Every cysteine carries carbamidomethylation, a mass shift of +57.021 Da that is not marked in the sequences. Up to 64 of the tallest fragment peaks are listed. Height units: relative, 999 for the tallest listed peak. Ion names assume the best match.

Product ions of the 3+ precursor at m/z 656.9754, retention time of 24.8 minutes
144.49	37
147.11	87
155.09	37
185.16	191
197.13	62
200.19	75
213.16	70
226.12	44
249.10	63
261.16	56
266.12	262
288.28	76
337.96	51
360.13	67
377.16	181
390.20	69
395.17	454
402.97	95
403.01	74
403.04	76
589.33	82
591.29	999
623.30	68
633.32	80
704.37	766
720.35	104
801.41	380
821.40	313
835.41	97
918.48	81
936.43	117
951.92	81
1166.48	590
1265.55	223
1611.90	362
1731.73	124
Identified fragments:
ion	m/z
y1	147.11
y2	261.16
y3	390.20
y5	633.32
y6	720.35
y7	821.40
y8	936.43
y10	1166.48
y11	1265.55
b2	266.12
b3	395.17
b5	591.29
b6	704.37
b2-NH3	249.10
b3-H2O	377.16
int VI-CO	185.16
int PV	197.13
int VI	213.16
Call: HQEPVIVDDDTSDKENK, 99%
Chemical formula: C81H129N23O34 | Calculated monoisotopic mass: 1967.9072 Da | Precursor mass error: -1.4 ppm | Cleavages seen: 12 of 16 | From protein: Dynactin subunit 1 (A0A3Q0KPL2) | Observed mass: 1967.904 Da | Stretches of unproven order: H1-Q2, P4-V5, D13-K14

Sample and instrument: Organism(s): Schistosoma mansoni. Reanalysis of shotgun proteomics data from dissected esophageal fragments of adult Schistosoma mansoni worms, aimed at characterising esophageal gland proteins (such as MEG proteins) as potential vaccine antigens. The original design compared esophageal fragments with the posterior male body as a reference proteome. Dissected worm fragments were sonicated, denatured with RapiGest, reduced, alkylated and trypsin-digested; 700 ng of peptides per run were separated over a 90 min gradient on a Q Exactive HF in positive mode with Top16 DDA. Sample conditions: material: esophageal fragment of adult worm; time: adult, 45 days after mouse infection. The proteins underwent trypsin digestion. Which instrument? Q Exactive HF.